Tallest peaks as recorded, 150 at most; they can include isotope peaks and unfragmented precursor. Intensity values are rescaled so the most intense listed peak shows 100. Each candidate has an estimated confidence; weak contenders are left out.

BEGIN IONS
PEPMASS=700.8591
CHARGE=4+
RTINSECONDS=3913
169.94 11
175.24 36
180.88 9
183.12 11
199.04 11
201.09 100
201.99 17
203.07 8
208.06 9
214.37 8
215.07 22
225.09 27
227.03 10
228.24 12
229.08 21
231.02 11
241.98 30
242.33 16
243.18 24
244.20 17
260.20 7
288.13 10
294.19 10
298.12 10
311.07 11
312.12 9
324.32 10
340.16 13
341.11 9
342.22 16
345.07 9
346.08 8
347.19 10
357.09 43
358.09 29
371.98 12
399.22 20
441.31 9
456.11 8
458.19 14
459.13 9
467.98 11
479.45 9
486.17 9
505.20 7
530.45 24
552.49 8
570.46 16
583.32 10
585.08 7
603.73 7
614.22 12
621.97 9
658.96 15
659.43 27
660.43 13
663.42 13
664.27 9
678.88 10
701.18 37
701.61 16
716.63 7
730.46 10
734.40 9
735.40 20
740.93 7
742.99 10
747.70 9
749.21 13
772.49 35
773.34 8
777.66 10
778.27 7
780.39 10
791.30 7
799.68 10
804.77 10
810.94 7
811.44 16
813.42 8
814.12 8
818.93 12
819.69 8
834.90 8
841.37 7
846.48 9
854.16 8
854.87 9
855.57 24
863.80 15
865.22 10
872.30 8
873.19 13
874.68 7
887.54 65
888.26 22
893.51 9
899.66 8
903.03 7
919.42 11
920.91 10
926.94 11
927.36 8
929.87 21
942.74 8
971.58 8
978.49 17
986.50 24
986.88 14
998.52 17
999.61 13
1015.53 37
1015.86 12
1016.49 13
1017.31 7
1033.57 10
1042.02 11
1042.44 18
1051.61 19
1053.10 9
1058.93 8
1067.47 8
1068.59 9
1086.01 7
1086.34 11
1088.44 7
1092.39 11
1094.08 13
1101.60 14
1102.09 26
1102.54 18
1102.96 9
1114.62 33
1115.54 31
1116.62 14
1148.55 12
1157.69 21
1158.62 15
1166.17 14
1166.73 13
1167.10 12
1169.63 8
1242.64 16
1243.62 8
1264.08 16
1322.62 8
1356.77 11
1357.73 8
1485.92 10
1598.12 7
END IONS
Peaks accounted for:
y1: 175.24
b3: 357.09
y4: 530.45
b11^2: 658.96
y5: 659.43
y5 iso1: 660.43
y11^2: 678.88
y12^2: 742.99
y6: 772.49
y6 iso1: 773.34
y13^2: 799.68
b7-H2O: 811.44
y7: 887.54
b15^2: 893.51
y16^2: 986.50
y8-NH3: 998.52
y8-NH3 iso1: 999.61
y8: 1015.53
y18^2: 1101.60
y9: 1114.62
y19^2: 1166.17
y10: 1242.64
y10 iso1: 1243.62
y11: 1356.77
y11 iso1: 1357.73
y13: 1598.12
Possible peptides:
1. IQDLETENMELKNKVQDLENQLR: 99%
Mods: none
Elemental formula: C117H198N34O43S
Theoretical neutral mass: 2799.4073 Da
Precursor mass error: +0.0 ppm
Protein: PTB domain-containing engulfment adapter protein 1 (GULP1, Q9UBP9)
Residues: 173-195
Species: Homo sapiens
Order taken from the database: I1-D3, T6-E7, N8-E10, N20-L22

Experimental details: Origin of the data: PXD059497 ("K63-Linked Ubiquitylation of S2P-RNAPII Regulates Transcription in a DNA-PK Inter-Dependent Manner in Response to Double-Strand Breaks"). The sample is from Homo sapiens. Sample details: strain: U2OS; material: cell lysate immunoprecipitate; treatment: neocarzinostatin; time: 2 h; antibody: S2P-RNAPII; extract: immunoprecipitation, on-bead digestion. Protease for the digest: trypsin. Spectra from Orbitrap Fusion Lumos, fragmentation method HCD. Fragment masses are of low resolution, good to about 0.5 m/z.